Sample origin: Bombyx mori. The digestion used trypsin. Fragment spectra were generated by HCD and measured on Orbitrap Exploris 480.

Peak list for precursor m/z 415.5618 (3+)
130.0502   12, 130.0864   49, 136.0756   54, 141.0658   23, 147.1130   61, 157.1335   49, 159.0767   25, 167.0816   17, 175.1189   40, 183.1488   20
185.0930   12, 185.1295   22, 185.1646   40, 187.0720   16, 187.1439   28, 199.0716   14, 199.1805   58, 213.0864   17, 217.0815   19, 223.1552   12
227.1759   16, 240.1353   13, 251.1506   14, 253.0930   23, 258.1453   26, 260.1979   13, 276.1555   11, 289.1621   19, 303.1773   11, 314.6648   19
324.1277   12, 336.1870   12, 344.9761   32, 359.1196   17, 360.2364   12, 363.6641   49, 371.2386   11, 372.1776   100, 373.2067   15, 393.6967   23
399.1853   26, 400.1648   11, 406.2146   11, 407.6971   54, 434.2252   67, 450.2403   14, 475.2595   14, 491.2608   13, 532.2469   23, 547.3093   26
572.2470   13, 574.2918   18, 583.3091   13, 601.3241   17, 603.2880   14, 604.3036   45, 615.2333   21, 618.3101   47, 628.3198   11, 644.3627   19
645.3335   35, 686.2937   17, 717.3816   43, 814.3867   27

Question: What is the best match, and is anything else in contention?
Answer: {"LKEETPIGTEK": "near certain, 99%"}

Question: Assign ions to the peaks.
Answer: 130.0864 y1-NH3, 147.1130 y1, 258.1453 y2-H2O, 276.1555 y2, 373.2067 y7++, 434.2252 y4, 547.3093 y5, 583.3091 b5-H2O, 601.3241 b5, 644.3627 y6

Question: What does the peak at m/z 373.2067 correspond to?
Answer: The ion y7++ accounts for m/z 373.2067: the last 7 residues (TPIGTEK), charge 2+.